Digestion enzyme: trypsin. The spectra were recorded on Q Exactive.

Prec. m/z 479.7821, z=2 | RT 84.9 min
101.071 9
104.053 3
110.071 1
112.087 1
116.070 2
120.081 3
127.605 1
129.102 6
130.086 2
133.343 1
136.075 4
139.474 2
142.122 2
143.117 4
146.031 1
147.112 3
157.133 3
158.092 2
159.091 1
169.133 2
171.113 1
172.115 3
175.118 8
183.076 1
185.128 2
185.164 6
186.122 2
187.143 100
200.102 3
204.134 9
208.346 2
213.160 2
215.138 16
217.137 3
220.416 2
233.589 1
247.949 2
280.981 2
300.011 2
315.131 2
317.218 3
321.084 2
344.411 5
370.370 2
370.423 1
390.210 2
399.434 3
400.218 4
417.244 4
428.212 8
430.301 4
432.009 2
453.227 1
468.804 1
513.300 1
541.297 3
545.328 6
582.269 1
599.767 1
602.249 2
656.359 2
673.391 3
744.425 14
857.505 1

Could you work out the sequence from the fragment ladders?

With a charge of 2+, the precursor at m/z 479.7821 amounts to 957.550 Da as a neutral molecule.

y series | from C-terminus | start H2O + H+ (19.018):
y1 147.112: +128.094 = K
y2 204.134: +57.022 = G
y3 317.218: +113.084 = L/I
y4 430.301: +113.083 = L/I
y5 545.328: +115.027 = D
y6 673.391: +128.063 = Q
y7 744.425: +71.034 = A
y8 857.505: +113.080 = L/I
Remaining mass between the last y ion and MH+: 101.05 = T

Answer: the peptide is TLAQDILGK, with calculated mass 957.549 Da. Telling L from I takes more than these masses.

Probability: 0.99
Fragment matches:
- 147.112: y1
- 204.134: y2
- 317.218: y3
- 430.301: y4
- 545.328: y5
- 673.391: y6
- 744.425: y7
- 857.505: y8
- 215.138: b2
- 129.102: y1-H2O
- 130.086: y1-NH3
- 186.122: y2-H2O
- 656.359: y6-NH3
- 187.143: a2
- 143.117: LG-CO internal
- 157.133: LA-CO internal
- 171.113: LG internal
- 185.128: LA internal
- 200.102: AQ internal
- 315.131: AQD internal
- 428.212: LAQD internal
- 101.071: immonium Q